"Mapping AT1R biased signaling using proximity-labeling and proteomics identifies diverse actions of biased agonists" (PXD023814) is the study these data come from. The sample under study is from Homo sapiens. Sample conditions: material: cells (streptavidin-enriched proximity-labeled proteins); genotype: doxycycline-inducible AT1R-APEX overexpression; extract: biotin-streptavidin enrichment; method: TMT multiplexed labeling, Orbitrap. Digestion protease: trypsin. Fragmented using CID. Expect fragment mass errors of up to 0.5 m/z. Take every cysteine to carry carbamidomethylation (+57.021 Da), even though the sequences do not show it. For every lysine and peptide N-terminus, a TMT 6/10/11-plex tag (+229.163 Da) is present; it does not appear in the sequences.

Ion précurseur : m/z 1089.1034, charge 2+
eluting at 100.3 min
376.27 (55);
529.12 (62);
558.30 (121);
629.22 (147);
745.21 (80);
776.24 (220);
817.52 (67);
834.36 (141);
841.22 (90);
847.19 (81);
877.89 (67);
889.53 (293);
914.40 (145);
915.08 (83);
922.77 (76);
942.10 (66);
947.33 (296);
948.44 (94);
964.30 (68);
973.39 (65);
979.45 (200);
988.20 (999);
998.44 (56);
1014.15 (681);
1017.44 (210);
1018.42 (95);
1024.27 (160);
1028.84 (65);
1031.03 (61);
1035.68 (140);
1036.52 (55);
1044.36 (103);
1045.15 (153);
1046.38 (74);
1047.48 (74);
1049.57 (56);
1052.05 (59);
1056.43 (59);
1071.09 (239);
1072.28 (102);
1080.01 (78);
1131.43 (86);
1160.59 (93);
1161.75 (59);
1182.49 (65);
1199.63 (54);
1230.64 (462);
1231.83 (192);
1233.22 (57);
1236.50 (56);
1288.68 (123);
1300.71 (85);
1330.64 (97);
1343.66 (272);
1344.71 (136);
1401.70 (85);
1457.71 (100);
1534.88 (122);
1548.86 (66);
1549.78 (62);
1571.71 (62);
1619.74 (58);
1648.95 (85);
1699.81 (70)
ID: TNIAFLQNVLNNQQFLA
Confidence: confident
Modified residues: only the fixed ones | Molecular formula: C96[13C]4H158N25[15N]O28 | Calculated mass: 2176.1843 Da | Matched intensity: 42% | Bonds covered: 11 of 16
Explained peaks:
- 834.36: y7
- 947.33: y8 +L
- 1160.59: y10 +NV
- 1288.68: y11 +Q
- 1401.70: y12 +L
- 1548.86: y13 +F
- 1619.74: y14 +A
- 558.30: b3 +TNI
- 629.22: b4 +A
- 776.24: b5 +F
- 889.53: b6 +L
- 1017.44: b7 +Q
- 1131.43: b8 +N
- 1230.64: b9 +V
- 1343.66: b10 +L
- 1457.71: b11 +N
- 1571.71: b12 +N
- 1699.81: b13 +Q
- 1080.01: prec-H2O^2+
- 948.44: y8 13C
- 1018.42: b7 13C
- 1161.75: y10 13C
- 1231.83: b9 13C
- 1344.71: b10 13C
- 1549.78: y13 13C